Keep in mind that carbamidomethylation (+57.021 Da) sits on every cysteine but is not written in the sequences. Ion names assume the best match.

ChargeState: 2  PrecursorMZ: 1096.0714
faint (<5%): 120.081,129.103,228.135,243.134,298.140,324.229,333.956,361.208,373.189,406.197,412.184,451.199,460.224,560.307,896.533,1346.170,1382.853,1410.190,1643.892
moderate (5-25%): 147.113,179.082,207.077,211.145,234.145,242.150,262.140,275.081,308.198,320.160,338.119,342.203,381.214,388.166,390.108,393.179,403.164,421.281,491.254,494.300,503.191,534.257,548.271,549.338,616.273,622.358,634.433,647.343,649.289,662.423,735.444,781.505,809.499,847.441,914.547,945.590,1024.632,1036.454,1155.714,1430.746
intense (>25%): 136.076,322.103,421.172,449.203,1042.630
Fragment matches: y1 +K at 147.113, y2 +S at 234.145, y3 +F at 381.214, y4 +L at 494.300, y5 +Q at 622.358, y6 +L at 735.444, y8 +PL at 945.590, y9 +P at 1042.630, y10 +L at 1155.714, y12 +NI at 1382.853, b2 +(carb)-DY at 322.103, b3 +V at 421.172, b4 +L at 534.257, b5 +D at 649.289, b8 +CNI at 1036.454, y1-H2O at 129.103, y9-H2O at 1024.632, b3-H2O at 403.164, a3 at 393.179, internal LP at 211.145, internal NI at 228.135, internal LQ at 242.150, internal CN at 275.081, internal LPP at 308.198, internal ILP at 324.229, internal CNI at 388.166, internal DCN at 390.108, internal ILPP at 421.281, internal YVLD at 491.254, internal LDCN at 503.191, internal PPLLQ at 549.338, internal PPLLQL at 662.423, Imm-F at 120.081, Imm-Y at 136.076
Rank 1: (carb)-DYVLDCNILPPLLQLFSK (90%)
Mods: carbamylation on the N-terminus
Theoretical neutral mass: 2190.1395 Da
Mass error: -5.1 ppm
Explained intensity: 70%
Bond coverage: 14 of 17
Taxon: Homo sapiens
Neutral mass: 2190.128 Da

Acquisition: The biological source of the sample is Homo sapiens. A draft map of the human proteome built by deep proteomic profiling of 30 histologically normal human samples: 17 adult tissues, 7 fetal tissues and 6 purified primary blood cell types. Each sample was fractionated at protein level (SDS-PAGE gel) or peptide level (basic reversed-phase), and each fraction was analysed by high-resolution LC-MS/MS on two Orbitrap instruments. The sample: clinical group: histologically normal; time: adult; material: monocytes; extract: basic reversed-phase peptide fractionation; method: basic reversed-phase fractionation, LTQ Orbitrap Elite; fraction: 06. The protease here was trypsin. Method used for fragmentation: HCD.